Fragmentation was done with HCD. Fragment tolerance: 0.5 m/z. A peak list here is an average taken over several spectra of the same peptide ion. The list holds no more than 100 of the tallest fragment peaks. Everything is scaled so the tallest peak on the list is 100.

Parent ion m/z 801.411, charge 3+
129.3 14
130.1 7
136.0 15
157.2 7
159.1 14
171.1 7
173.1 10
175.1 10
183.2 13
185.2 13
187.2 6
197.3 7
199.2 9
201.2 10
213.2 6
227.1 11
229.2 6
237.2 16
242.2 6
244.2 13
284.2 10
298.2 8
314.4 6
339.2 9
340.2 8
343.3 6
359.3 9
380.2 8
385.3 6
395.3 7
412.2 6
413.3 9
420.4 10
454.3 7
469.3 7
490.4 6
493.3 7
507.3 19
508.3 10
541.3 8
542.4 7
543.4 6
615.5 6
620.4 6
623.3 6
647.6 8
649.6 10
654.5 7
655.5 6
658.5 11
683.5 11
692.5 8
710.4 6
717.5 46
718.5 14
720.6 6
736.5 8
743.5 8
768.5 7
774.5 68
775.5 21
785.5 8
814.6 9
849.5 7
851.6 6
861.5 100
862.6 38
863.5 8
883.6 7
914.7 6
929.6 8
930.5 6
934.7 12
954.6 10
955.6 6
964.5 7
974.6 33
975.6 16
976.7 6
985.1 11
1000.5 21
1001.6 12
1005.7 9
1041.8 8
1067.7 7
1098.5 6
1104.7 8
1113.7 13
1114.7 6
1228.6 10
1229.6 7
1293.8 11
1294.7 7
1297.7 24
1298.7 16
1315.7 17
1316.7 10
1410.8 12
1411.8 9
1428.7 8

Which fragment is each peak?
175.1 -> y1 +R, 420.4 -> y4 +GTS, 507.3 -> y5 +S, 620.4 -> y6 +I, 717.5 -> y7 +P, 359.3 -> y7++, 774.5 -> y8 +G, 861.5 -> y9 +S, 974.6 -> y10 +I, 380.2 -> b3 +TYD, 493.3 -> b4 +L, 743.5 -> b6 +IH, 814.6 -> b7 +A, 929.6 -> b8 +D, 1000.5 -> b9 +A, 1113.7 -> b10 +I, 1228.6 -> b11 +D, 1315.7 -> b12 +S, 658.5 -> b12++, 1428.7 -> b13 +L, 157.2 -> y1-H2O, 244.2 -> y2-H2O, 490.4 -> y5-NH3, 1297.7 -> b12-H2O, 649.6 -> b12-H2O++, 1410.8 -> b13-H2O, 237.2 -> a2, 718.5 -> y7 iso1, 775.5 -> y8 iso1, 862.6 -> y9 iso1, 930.5 -> b8 iso1, 975.6 -> y10 iso1, 1001.6 -> b9 iso1, 1229.6 -> b11 iso1, 1298.7 -> b12-H2O iso1, 1316.7 -> b12 iso1, 1411.8 -> b13-H2O iso1

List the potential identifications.
TYDLIHADAIDSLISGPISGTSR
Estimated confidence: very strong

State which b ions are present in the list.
b3, b4, b6, b7, b8, b9, b10, b11, b12 and b13.